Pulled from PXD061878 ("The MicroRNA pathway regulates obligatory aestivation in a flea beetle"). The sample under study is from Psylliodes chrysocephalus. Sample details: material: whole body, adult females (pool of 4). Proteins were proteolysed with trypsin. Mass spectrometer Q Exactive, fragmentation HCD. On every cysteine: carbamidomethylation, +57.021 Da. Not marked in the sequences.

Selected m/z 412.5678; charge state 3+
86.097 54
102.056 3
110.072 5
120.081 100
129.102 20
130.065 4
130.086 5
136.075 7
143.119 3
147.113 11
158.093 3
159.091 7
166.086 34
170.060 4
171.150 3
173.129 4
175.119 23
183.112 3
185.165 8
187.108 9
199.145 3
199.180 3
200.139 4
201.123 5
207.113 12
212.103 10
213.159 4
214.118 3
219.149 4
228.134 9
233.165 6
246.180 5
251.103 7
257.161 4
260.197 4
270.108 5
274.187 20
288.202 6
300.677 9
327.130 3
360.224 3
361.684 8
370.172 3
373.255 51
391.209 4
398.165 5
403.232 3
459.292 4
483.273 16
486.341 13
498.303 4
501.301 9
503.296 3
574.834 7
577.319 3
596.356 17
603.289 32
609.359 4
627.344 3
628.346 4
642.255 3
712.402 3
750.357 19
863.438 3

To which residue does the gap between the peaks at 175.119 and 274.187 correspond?
The spacing comes out at 99.068. That corresponds to valine (V), residue mass 99.068.

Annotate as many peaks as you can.
86.097: immonium L/I; 120.081: immonium F; 158.093: y1-NH3; 171.150: int. VV-CO; 175.119: y1; 185.165: int. LV-CO; 199.145: int. VV; 207.113: a2; 213.159: int. LV; 257.161: y2-NH3; 274.187: y2; 373.255: y3; 391.209: b3; 486.341: y4; 501.301: y8^2+; 574.834: y9^2+; 603.289: b5; 750.357: b6; 863.438: b7

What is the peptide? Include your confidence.
SFRPDFLVVR
Confidence: firm, 99%
Other candidates: -